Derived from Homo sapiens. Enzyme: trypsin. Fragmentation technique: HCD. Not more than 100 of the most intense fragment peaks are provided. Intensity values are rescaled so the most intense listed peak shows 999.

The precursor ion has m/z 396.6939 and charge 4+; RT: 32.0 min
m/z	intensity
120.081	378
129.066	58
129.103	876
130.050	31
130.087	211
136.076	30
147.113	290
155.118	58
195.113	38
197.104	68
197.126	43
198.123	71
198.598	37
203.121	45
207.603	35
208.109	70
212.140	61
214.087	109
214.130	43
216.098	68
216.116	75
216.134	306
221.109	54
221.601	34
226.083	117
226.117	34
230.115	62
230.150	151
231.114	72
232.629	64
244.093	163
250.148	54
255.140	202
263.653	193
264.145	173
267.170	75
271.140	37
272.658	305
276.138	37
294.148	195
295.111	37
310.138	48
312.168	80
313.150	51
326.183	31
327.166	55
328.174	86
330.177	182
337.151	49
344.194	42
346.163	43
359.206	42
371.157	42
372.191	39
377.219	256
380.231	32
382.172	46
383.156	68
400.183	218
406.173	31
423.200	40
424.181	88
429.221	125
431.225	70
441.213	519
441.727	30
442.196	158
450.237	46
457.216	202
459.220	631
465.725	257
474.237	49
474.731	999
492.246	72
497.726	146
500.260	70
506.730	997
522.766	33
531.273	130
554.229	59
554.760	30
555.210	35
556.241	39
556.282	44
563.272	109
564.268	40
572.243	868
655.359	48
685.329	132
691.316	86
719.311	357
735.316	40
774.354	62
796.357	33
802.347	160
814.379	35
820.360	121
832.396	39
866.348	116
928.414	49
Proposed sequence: SKNELGRNEDFM(ox)K
Assignment confidence: 99%
Modified residues: oxidation on M12
Error: +3.5 ppm
Explained intensity: 55%
Bond coverage: 9 of 12
Protein match: Fanconi anemia group M protein (FANCM, Q8IYD8)
Protein positions: 399-411
Protein's organism: Homo sapiens
Precursor neutral mass: 1582.746 Da
Order taken from the database: S1-K2, G6-N8
Peak identities:
  147.113 y1 +K
  294.148 y2 +M(ox)
  441.213 y3 +F
  221.109 y3(2+)
  556.241 y4 +D
  506.730 y8(2+)
  563.272 y9(2+) +L
  216.134 b2 +SK
  330.177 b3 +N
  459.220 b4 +E
  230.115 b4(2+)
  450.237 b8(2+)
  129.103 y1-H2O
  130.087 y1-NH3
  230.150 y2-CH4SO
  276.138 y2-H2O
  377.219 y3-CH4SO
  492.246 y4-CH4SO
  474.731 y8-CH4SO(2+)
  497.726 y8-H2O(2+)
  531.273 y9-CH4SO(2+)
  554.760 y9-NH3(2+)
  198.123 b2-H2O
  312.168 b3-H2O
  313.150 b3-NH3
  442.196 b4-NH3
  221.601 b4-NH3(2+)
  441.727 b8-NH3(2+)
  431.225 a4
  328.174 internal GRN
  372.191 internal KNE
  457.216 internal GRNE
  120.081 imm F